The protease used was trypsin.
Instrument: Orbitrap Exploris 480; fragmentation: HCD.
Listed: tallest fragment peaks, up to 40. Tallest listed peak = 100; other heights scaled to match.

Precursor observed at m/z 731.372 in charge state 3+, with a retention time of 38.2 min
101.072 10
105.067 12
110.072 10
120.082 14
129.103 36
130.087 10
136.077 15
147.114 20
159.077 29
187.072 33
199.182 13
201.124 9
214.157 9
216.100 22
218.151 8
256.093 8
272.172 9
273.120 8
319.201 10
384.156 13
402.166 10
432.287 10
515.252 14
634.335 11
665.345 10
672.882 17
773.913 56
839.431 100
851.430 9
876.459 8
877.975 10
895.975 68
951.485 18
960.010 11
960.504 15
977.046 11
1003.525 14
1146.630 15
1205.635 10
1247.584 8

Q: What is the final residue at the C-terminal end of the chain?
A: K, that is, lysine.

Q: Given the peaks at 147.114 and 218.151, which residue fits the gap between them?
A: The gap is 71.037, which matches alanine (A), residue mass 71.037.

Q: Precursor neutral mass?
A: From (m/z − 1.00728) × 3 we get 2191.094 Da.

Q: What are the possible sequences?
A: DASQLMSDAGDRSLLAEITAK
How sure: 99%
Alternatives: none in contention

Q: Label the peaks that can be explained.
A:
101.072  Q immonium
129.103  y1-H2O
130.087  y1-NH3
147.114  y1
159.077  a2
187.072  b2
201.124  y2-NH3
216.100  internal SQ
218.151  y2
256.093  b3-H2O
319.201  y3
384.156  b4-H2O
402.166  b4
432.287  y4
515.252  b5
672.882  y13²⁺
773.913  y15²⁺
839.431  y16²⁺
895.975  y17²⁺
951.485  y18-NH3²⁺
960.010  y18²⁺
960.504  y18²⁺+i
1003.525  y19²⁺

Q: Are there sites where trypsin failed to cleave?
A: Yes: after R12 (1 in all).

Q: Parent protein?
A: Methyl-accepting chemotaxis protein (C3Y92_08820, A0A4P6HJM6, Solidesulfovibrio carbinolicus), residues 218 to 238.